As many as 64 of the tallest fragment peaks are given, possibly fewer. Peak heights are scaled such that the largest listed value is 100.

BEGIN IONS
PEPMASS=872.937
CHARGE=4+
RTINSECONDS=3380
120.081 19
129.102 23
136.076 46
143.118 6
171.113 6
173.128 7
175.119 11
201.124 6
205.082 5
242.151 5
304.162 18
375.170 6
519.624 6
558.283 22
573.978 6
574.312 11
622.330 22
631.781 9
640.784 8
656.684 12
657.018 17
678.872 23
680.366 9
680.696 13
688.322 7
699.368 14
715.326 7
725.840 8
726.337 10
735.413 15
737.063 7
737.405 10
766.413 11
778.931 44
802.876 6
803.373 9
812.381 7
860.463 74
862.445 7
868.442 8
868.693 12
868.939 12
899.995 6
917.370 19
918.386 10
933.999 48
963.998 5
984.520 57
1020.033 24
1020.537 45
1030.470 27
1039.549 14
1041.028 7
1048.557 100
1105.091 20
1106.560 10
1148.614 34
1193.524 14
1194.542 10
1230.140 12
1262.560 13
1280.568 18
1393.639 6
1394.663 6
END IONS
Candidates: {"KDMGPWSDLYSLGATFYSLLKGFAPPRGEER": "near certain"}
Modifications: none
Formula: C160H238N40O46S
Theoretical neutral mass: 3487.7235 Da
Intensity explained: 87%
Bonds covered: 17 of 30
Neutral mass: 3487.719 Da
Peak assignments: 120.081 imm F, 136.076 imm Y, 143.118 internal LG-CO, 171.113 internal LG, 173.128 internal SL-CO, 175.119 y1, 201.124 internal SL, 242.151 internal LGA, 304.162 y2, 375.170 b3, 519.624 y14^3, 558.283 y10^2, 573.978 y15^3, 574.312 y15^3 13C, 622.330 y11^2, 631.781 b11-H2O^2, 640.784 b11^2, 656.684 y17^3, 657.018 y17^3 13C, 678.872 y12^2, 680.366 y18^3, 680.696 y18^3 13C, 688.322 b12-H2O^2, 699.368 y19^3, 715.326 b6, 725.840 b13^2, 726.337 b13^2 13C, 735.413 y13^2, 737.063 y20^3, 778.931 y14^2, 802.876 b15-H2O^2, 803.373 b15-NH3^2, 860.463 y15^2, 868.442 parent-H2O^4, 868.693 parent-H2O^4 13C, 868.939 parent-H2O^4 13C2, 933.999 y16^2, 984.520 y17^2, 1020.033 y18^2, 1020.537 y18^2 13C, 1030.470 b9, 1039.549 y19-H2O^2, 1048.557 y19^2, 1105.091 y20^2, 1148.614 y21^2, 1193.524 b10, 1230.140 y22^2, 1262.560 b11-H2O, 1280.568 b11, 1393.639 b12

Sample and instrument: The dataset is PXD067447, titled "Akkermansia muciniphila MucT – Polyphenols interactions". Source species: Akkermansia muciniphila ATCC BAA-835. Conditions of this sample: strain: MucT (ATCC BAA-835); material: cells; medium: basal medium; treatment: vehicle control; time: 12 h. Protease used: trypsin. Instrument: Orbitrap Exploris 480 (fragmentation by HCD).